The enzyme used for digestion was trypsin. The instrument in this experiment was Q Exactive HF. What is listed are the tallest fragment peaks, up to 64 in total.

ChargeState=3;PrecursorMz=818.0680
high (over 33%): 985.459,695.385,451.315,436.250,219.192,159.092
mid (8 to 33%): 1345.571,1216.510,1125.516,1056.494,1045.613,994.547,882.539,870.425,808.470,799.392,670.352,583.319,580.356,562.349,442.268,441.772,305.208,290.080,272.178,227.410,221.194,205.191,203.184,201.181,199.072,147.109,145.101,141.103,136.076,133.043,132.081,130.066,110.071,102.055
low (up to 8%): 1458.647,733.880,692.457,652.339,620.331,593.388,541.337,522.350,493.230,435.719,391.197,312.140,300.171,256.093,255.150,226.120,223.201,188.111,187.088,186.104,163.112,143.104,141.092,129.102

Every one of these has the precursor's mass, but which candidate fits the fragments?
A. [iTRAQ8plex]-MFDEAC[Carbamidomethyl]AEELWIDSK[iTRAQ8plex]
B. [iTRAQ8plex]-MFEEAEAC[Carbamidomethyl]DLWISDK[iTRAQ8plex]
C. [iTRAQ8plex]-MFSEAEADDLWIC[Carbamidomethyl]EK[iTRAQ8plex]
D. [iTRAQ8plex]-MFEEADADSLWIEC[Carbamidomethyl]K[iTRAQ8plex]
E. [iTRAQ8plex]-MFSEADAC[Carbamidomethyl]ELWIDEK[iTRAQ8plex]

Choice E ([iTRAQ8plex]-MFSEADAC[Carbamidomethyl]ELWIDEK[iTRAQ8plex]). Matched b and y ions per candidate: 3 for A, 3 for B, 7 for C, 4 for D and 14 for E.

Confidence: confident, 99%
Interpreted peaks: y1 +K[iTRAQ8plex] (451.315) | y2 +E (580.356) | y3 +D (695.385) | y4 +I (808.470) | y5 +W (994.547) | b1 +[iTRAQ8plex]-M (436.250) | b2 +F (583.319) | b3 +S (670.352) | b4 +E (799.392) | b5 +A (870.425) | b6 +D (985.459) | b7 +A (1056.494) | b9 +C[Carbamidomethyl]E (1345.571) | b10 +L (1458.647) | y2-18 (562.349) | b3-18 (652.339) | int(C[Carbamidomethyl]E) (290.080) | int(LW) (300.171) | immonium E (102.055) | immonium C(cam) (133.043) | immonium W (159.092)